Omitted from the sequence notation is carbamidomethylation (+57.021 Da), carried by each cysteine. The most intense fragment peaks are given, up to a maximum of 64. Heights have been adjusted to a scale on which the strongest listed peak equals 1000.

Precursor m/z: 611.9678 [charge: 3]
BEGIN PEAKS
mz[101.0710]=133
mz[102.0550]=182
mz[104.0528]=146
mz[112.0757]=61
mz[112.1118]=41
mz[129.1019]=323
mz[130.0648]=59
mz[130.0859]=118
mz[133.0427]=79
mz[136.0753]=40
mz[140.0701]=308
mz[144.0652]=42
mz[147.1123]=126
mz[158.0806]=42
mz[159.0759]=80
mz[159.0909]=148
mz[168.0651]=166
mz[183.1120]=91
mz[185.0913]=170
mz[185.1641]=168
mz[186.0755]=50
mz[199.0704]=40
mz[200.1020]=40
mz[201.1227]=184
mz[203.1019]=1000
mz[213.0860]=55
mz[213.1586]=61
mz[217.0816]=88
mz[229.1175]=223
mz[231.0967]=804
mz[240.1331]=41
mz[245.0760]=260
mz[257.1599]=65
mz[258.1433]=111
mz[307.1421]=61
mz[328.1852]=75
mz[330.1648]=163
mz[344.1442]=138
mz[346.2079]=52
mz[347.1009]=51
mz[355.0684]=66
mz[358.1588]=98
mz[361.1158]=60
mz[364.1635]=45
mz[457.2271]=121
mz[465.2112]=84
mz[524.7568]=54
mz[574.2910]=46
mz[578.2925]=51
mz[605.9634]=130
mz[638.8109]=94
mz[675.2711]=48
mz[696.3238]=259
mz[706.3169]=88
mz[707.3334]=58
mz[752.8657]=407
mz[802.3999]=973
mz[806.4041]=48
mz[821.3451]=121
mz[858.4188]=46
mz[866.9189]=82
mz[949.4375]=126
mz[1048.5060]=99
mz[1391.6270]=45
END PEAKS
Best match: TEVIDEVVKDACEAQK
Confidence: firm
Chemical formula: C76H128N20O30S
Monoisotopic mass: 1832.8826 Da
Matched intensity: 78%
Bond coverage: 12 of 15
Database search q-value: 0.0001
Neutral mass: 1832.882 Da
Order not fixed by the main ion series: A11-E13, A14-Q15
Fragment assignments: 101.0710 -> imm Q, 102.0550 -> imm E, 129.1019 -> y1-H2O, 130.0859 -> y1-NH3, 133.0427 -> imm C(cam), 147.1123 -> y1, 185.1641 -> internal VI-CO, 200.1020 -> internal AQ, 201.1227 -> internal EV-CO, 203.1019 -> a2, 213.0860 -> b2-H2O, 213.1586 -> internal VI, 217.0816 -> internal DE-CO, 229.1175 -> internal EV, 231.0967 -> b2, 245.0760 -> internal DE, 257.1599 -> y2-H2O, 258.1433 -> y2-NH3, 328.1852 -> internal VID, 330.1648 -> b3, 344.1442 -> internal DEV, 346.2079 -> y3, 347.1009 -> internal DAC, 358.1588 -> internal IDE, 361.1158 -> internal ACE, 457.2271 -> internal EVID, 524.7568 -> y9²⁺, 574.2910 -> y10²⁺, 605.9634 -> prec-H2O³⁺, 638.8109 -> y11²⁺, 696.3238 -> y12²⁺, 706.3169 -> y6, 752.8657 -> y13²⁺, 802.3999 -> y14²⁺, 821.3451 -> y7, 866.9189 -> y15²⁺, 949.4375 -> y8, 1048.5060 -> y9
Apparently also in the isolation window: MTDDGTSWMVEITGCK (3+, m/z 610.93): 307.1421 -> y2, 364.1635 -> y3, 465.2112 -> y4, 578.2925 -> y5, 707.3334 -> y6, 806.4041 -> y7

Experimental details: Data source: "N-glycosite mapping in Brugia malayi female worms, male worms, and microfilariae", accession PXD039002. Species: Brugia malayi. Sample details: material: whole worms; time: adult male; treatment: PNGase F deglycosylation in 18O water; extract: total tryptic peptides (no enrichment). Proteolysis was carried out with trypsin. Tandem mass spectra were obtained on Q Exactive.